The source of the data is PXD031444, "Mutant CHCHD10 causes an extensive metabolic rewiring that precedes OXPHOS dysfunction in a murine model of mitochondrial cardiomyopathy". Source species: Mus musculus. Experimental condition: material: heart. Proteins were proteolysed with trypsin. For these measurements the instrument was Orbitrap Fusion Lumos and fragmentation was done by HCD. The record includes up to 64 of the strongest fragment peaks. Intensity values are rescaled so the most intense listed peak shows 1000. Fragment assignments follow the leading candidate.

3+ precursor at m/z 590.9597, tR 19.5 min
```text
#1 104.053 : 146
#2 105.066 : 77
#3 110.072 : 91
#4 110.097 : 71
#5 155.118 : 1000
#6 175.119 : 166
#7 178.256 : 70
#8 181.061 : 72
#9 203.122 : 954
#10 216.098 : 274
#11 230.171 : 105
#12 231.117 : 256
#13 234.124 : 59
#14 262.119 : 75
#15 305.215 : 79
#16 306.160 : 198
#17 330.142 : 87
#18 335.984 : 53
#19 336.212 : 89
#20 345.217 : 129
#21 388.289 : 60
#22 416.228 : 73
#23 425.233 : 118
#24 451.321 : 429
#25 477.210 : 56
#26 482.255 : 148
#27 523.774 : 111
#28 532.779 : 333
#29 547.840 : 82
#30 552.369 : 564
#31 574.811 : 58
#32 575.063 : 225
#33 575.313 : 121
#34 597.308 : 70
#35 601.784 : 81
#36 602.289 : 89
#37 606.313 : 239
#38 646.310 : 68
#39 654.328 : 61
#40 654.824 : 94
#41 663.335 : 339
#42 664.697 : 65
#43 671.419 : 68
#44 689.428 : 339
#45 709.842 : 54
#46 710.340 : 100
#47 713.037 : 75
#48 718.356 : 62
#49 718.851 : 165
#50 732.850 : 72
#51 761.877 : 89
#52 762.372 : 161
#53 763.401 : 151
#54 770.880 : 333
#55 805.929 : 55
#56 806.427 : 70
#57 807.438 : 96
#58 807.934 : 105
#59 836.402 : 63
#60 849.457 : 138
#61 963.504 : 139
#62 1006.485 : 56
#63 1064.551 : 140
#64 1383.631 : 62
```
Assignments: {"imm M": 104.05, "imm H": 110.07, "a2": 203.12, "int. SQ": 216.10, "b2": 231.12, "int. NF-CO": 234.12, "int. NF": 262.12, "cleaved tag": 305.22, "int. SQN": 330.14, "y3-H2O^2+": 336.21, "y3^2+": 345.22, "y4-H2O^2+": 416.23, "y4^2+": 425.23, "y1": 451.32, "int. SQNF": 477.21, "y5^2+": 482.26, "y6-H2O^2+": 523.77, "y6^2+": 532.78, "y2": 552.37, "y7-H2O^2+": 597.31, "y7^2+": 606.31, "y8-H2O^2+": 654.33, "y8-NH3^2+": 654.82, "y8^2+": 663.34, "y3-H2O": 671.42, "y3": 689.43, "y9-H2O^2+": 718.36, "y9-NH3^2+": 718.85, "y10-H2O^2+": 761.88, "y10-NH3^2+": 762.37, "y10^2+": 770.88, "y11^2+": 836.40, "y4": 849.46, "y5": 963.50, "y6": 1064.55}
What it could be:
#1 VMSQNFTNC(cam)HTK(tmtpro), probability 99%
Modifications: carbamidomethylation on C9 and a TMTpro tag on K12 | Monoisotopic mass: 1769.8514 Da | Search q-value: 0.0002 | Protein match: Ras GTPase-activating protein-binding protein 1 (G3bp1, P97855) | Taxon: Mus musculus